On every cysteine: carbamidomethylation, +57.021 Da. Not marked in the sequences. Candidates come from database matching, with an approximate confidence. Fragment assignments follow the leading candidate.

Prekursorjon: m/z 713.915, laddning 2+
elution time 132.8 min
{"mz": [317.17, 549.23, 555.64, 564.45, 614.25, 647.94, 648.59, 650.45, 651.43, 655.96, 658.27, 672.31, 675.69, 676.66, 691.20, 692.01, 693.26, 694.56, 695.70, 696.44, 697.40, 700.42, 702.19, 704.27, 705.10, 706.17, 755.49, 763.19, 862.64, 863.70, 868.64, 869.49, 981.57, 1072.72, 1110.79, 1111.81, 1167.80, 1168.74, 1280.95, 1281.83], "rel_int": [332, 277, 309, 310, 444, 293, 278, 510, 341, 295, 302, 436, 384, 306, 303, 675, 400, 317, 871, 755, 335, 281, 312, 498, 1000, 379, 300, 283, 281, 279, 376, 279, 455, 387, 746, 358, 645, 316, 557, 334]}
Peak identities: 317.17 [y(3) +GLK], 672.31 [y(6) +LLE], 755.49 [b(7)], 868.64 [b(8) +L], 981.57 [b(9) +L], 1110.79 [b(10) +E], 1167.80 [b(11) +G], 1280.95 [b(12) +L], 705.10 [prec-H2O^2], 1111.81 [b(10) iso1], 1168.74 [b(11) iso1], 1281.83 [b(12) iso1]
Peptide: RGPTLTELLEGLK (98%)
Modifications: none; Calculated mass: 1425.8191 Da; Intensity explained: 35%; Bond coverage: 6 of 12; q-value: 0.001; Precursor neutral mass: 1425.815 Da; Cleavage: one end was not made by the enzyme

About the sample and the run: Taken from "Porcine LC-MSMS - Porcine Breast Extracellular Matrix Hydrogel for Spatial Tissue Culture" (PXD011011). The sample analysed here came from Sus scrofa domesticus. The sample: material: decellularized breast fatty tissue extracellular matrix. Proteins were cut into peptides with trypsin. MS/MS acquired on LTQ Orbitrap Elite. The fragment scans are low resolution (about ±0.5 m/z).